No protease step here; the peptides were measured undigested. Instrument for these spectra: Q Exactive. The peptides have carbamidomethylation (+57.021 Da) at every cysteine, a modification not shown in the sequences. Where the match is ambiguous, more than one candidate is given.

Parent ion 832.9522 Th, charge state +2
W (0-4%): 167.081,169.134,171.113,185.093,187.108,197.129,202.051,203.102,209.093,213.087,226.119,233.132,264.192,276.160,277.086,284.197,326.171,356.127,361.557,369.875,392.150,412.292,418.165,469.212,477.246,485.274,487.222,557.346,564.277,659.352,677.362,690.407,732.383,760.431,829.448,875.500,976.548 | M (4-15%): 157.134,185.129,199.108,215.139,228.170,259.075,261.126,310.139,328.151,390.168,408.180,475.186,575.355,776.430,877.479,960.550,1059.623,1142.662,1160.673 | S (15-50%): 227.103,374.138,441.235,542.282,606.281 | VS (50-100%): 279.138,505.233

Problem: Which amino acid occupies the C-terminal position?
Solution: L/I, that is, leucine or isoleucine.

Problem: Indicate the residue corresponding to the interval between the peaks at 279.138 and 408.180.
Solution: The two peaks differ by 129.042; this matches glutamate (E), residue mass 129.043.

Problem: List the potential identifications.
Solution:
1. AIVKYNASLVTPEM[+15.9949]L, probability 0.99

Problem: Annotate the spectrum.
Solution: 279.14 -> y2 +M[+15.9949]L, 408.18 -> y3 +E, 505.23 -> y4 +P, 606.28 -> y5 +T, 185.13 -> b2 +AI, 284.20 -> b3 +V, 412.29 -> b4 +K, 575.36 -> b5 +Y, 760.43 -> b7 +NA, 960.55 -> b9 +SL, 1059.62 -> b10 +V, 1160.67 -> b11 +T, 215.14 -> y2-CH4SO, 261.13 -> y2-H2O, 390.17 -> y3-H2O, 441.24 -> y4-CH4SO, 487.22 -> y4-H2O, 542.28 -> y5-CH4SO, 732.38 -> y13-NH3++, 557.35 -> b5-H2O, 1142.66 -> b11-H2O, 157.13 -> a2, 171.11 -> internal-TP-CO, 199.11 -> internal-TP, 209.09 -> internal-PE-H2O, 227.10 -> internal-PE, 228.17 -> internal-VK, 259.08 -> internal-EM[+15.9949]-H2O, 277.09 -> internal-EM[+15.9949], 310.14 -> internal-TPE-H2O, 328.15 -> internal-TPE, 356.13 -> internal-PEM[+15.9949]-H2O, 374.14 -> internal-PEM[+15.9949], 475.19 -> internal-TPEM[+15.9949], 477.25 -> internal-KYNA